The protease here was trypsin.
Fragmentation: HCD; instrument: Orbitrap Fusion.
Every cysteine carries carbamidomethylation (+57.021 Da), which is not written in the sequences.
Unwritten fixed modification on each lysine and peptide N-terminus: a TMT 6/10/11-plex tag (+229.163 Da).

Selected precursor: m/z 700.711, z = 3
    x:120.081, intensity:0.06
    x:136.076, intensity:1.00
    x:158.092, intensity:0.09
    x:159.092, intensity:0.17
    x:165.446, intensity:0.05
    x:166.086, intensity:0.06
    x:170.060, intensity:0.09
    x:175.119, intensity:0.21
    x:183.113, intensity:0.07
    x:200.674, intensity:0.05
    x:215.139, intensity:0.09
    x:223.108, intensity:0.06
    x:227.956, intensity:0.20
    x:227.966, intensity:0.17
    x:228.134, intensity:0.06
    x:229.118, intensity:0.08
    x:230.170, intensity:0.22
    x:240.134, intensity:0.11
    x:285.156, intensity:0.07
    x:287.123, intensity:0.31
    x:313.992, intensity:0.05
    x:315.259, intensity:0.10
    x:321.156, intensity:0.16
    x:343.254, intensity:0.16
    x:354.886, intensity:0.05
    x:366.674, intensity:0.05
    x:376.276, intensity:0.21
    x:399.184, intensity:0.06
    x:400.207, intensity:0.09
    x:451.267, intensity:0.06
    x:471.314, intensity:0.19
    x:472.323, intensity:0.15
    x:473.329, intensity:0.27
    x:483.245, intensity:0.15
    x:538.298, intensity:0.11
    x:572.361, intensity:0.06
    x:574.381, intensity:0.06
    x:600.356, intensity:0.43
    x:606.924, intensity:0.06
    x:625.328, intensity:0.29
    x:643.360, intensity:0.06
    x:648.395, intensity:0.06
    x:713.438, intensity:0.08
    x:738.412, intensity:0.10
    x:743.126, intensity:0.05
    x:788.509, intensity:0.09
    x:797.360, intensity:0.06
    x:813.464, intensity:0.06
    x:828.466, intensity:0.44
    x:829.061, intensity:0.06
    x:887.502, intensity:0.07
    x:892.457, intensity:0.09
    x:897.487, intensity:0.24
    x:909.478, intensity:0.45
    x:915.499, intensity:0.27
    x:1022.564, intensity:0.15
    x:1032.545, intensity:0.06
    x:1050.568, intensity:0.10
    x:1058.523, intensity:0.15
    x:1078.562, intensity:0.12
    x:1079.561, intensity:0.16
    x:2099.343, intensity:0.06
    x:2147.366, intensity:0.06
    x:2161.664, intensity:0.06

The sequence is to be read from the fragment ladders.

Precursor neutral mass is 2099.111 Da (m/z 700.711, charge state 3+).

From the C-terminus, the y series, with water plus one proton (19.018) as its origin:
y1 175.119: +156.101 = R
y3 451.267: +276.148 = a gap (could be L/I + Y, in either order)
y4 538.298: +87.031 = S
y5 625.328: +87.030 = S
y6 738.412: +113.084 = L/I
y8 909.478: +171.066 = a gap (could be G + N, in either order)
y9 1022.564: +113.086 = L/I
Gap between the last y ion and the whole peptide (MH+): 1077.55 = an unassigned stretch

b ladder, starting at 1.007 for a proton, read from the N-terminus:
b1 343.254: +342.247 = L/I with the terminal +229.16
b2 471.314: +128.060 = Q
b3 600.356: +129.042 = E
b4 713.438: +113.082 = L/I
b5 828.466: +115.028 = D
b6 915.499: +87.033 = S
b7 1078.562: +163.063 = Y

Result: LQELDSYL(171.066 Da)LSS(276.148 Da)R, incomplete where a mass is shown. Any L could be I.

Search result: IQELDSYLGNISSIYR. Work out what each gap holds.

The gap of 171.066 is GN, calculated 171.064.
The gap of 276.148 is IY, calculated 276.147.
Its calculated mass is 2099.110 Da, and the precursor gives 2099.111.

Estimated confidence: 0.99
Assigned peaks: 175.119 y(1) | 451.267 y(3) | 538.298 y(4) | 625.328 y(5) | 738.412 y(6) | 909.478 y(8) | 1022.564 y(9) | 343.254 b(1) | 471.314 b(2) | 600.356 b(3) | 713.438 b(4) | 828.466 b(5) | 915.499 b(6) | 1078.562 b(7) | 158.092 y(1)-NH3 | 321.156 y(2)-NH3 | 892.457 y(8)-NH3 | 897.487 b(6)-H2O | 315.259 a(1) | 572.361 a(3) | 887.502 a(6) | 1050.568 precursor(2+) | 228.134 int NI | 229.118 int LD | 285.156 int LGN | 136.076 imm. Y | 230.170 cleaved tag | 1079.561 b(7)+i